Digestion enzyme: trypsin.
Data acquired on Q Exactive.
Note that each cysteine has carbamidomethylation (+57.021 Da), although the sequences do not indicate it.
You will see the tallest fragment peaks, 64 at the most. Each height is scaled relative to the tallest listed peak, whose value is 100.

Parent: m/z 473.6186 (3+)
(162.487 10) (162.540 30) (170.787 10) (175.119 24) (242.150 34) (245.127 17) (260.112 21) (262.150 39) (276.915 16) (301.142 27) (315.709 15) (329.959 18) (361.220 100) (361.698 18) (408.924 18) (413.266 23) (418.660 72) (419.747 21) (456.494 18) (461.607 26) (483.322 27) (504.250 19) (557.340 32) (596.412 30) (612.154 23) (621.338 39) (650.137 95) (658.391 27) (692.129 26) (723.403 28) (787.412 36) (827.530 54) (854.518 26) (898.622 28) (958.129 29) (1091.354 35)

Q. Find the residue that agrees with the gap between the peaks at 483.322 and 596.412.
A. The spacing comes out at 113.090. That corresponds to leucine or isoleucine (L/I), residue mass 113.084.

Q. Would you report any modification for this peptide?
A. Yes. Present: oxidation on M9.

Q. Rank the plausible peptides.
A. LKGAILTTM[Oxidation]LVSR, probability 99%

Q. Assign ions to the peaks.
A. y1 = 175.119, y2 = 262.150, y3 = 361.220, y5 = 621.338, y6^2 = 361.698, b5 = 483.322, b6 = 596.412, y2-NH3 = 245.127, y5-CH4SO = 557.340, y6-CH4SO = 658.391, internal GAI = 242.150

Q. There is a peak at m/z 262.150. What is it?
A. That peak, m/z 262.150, is y2: the last 2 residues (SR), charge 1+.

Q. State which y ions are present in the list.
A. y1, y2, y3, y5 and y6.

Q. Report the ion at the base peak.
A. m/z 361.220 represents y3, namely the last 3 residues (VSR), charge 1+.